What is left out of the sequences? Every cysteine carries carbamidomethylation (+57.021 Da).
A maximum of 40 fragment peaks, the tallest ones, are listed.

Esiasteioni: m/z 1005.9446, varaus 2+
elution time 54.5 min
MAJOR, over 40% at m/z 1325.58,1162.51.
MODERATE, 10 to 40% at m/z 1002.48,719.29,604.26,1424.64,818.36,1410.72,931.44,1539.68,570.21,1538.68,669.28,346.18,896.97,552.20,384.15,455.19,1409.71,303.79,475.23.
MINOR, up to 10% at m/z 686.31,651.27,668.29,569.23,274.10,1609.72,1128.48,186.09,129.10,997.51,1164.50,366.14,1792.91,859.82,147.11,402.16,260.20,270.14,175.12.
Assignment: GAGTDANVYCALVDEEGNR [99%]
Calculated monoisotopic mass: 2009.8749 Da; Error: -0.1 ppm; Intensity explained: 76%; Bonds covered: 14 of 18; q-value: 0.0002; Source protein: Arachidonate 5-lipoxygenase-like (LOC116294452, A0A6P8HNF4); Location: 22-40; Stretches of unproven order: G1-G3, T4-D5, G17-N18
Annotation: 175.12 is y1; 346.18 is y3; 475.23 is y4; 604.26 is y5; 719.29 is y6; 818.36 is y7; 931.44 is y8; 1002.48 is y9; 1162.51 is y10; 1325.58 is y11; 1424.64 is y12; 1538.68 is y13; 1609.72 is y14; 186.09 is b3; 402.16 is b5; 686.31 is b8; 384.15 is b5-H2O; 455.19 is b6-H2O; 569.23 is b7-H2O; 570.21 is b7-NH3; 668.29 is b8-H2O; 669.28 is b8-NH3; 274.10 is internal-GTD; 1539.68 is y13 iso1

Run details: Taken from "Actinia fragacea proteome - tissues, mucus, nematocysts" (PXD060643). The sample was taken from Actinia fragacea. Conditions of this sample: material: nematocysts; extract: SDT buffer protein extract, trypsin digest. Digestion enzyme: trypsin. Analysis was carried out on Q Exactive HF.